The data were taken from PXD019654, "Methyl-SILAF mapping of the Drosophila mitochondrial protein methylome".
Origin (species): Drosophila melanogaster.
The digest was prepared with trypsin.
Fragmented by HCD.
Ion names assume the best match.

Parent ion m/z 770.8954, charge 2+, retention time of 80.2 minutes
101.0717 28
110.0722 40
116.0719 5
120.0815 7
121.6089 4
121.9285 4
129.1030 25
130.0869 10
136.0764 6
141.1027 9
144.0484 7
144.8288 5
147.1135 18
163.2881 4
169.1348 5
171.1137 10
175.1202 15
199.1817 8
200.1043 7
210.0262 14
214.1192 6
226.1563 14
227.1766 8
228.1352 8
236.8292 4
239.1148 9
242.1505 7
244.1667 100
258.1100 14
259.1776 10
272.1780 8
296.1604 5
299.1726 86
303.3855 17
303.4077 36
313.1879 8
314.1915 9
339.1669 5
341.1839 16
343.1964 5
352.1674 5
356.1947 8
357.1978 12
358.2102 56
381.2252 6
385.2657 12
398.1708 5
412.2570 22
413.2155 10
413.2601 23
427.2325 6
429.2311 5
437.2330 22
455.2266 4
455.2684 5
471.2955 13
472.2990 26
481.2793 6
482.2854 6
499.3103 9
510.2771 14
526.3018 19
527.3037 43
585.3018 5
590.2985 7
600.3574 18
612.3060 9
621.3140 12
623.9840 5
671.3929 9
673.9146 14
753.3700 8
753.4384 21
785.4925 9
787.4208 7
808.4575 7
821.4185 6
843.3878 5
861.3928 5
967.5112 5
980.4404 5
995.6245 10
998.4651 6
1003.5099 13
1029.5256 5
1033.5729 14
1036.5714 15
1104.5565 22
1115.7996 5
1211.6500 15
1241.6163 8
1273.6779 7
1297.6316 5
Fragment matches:
110.07,immonium H
129.10,y1-18
130.09,y1-17
136.08,immonium Y
147.11,y1
226.16,y2-18
244.17,y2
272.18,a2
381.23,y3
437.23,b3
612.31,y10-18^2+
621.31,y10^2+
753.37,b6
1003.51,y8
1029.53,b8
1104.56,y9
1241.62,y10
1297.63,b10
Best match: LWHTTNIYMHPK
Est. probability: 99%
Mods: none | Calculated monoisotopic mass: 1539.7657 Da | Explained intensity: 27% | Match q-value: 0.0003 | Neutral mass: 1539.776 Da